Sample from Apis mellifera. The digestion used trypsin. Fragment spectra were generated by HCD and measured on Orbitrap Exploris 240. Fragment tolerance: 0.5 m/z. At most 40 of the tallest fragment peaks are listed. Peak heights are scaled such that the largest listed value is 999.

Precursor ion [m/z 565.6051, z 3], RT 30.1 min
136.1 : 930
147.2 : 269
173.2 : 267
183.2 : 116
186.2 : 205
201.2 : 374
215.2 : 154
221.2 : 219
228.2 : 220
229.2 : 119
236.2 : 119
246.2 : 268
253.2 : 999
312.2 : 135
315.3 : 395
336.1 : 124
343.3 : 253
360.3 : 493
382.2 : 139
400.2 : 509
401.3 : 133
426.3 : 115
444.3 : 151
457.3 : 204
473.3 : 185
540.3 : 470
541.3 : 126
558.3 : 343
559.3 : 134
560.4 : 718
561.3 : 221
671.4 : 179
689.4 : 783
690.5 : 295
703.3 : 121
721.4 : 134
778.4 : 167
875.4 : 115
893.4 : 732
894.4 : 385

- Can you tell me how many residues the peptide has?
  Length: 15 residues.

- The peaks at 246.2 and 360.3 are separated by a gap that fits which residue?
  A difference of 114.1 is observed; it matches asparagine (N), residue mass 114.0.

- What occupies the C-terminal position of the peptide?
  The residue is lysine (K).

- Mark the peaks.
  136.1: imm Y, 147.2: y1, 228.2: y2-H2O, 246.2: y2, 253.2: b2, 343.3: y3-NH3, 360.3: y3, 382.2: b3-H2O, 400.2: b3, 401.3: b3 iso1, 457.3: b4, 473.3: y4, 540.3: b5-H2O, 541.3: b5-H2O iso1, 558.3: b5, 559.3: b5 iso1, 560.4: y5, 561.3: y5 iso1, 671.4: y6-H2O, 689.4: y6, 690.5: y6 iso1, 703.3: b6-H2O, 721.4: b6, 778.4: b7, 875.4: b8-H2O, 893.4: b8, 894.4: b8 iso1

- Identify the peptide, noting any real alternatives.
  DHFGTYGDIESINVK [0.99]

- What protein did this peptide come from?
  RNA-binding protein squid isoform X1 (LOC408936, A0A7M7R4Y7), residues 72 to 86.

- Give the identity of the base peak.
  The peak at m/z 253.2 is assigned to b2, which represents the first 2 residues (DH), charge 1+.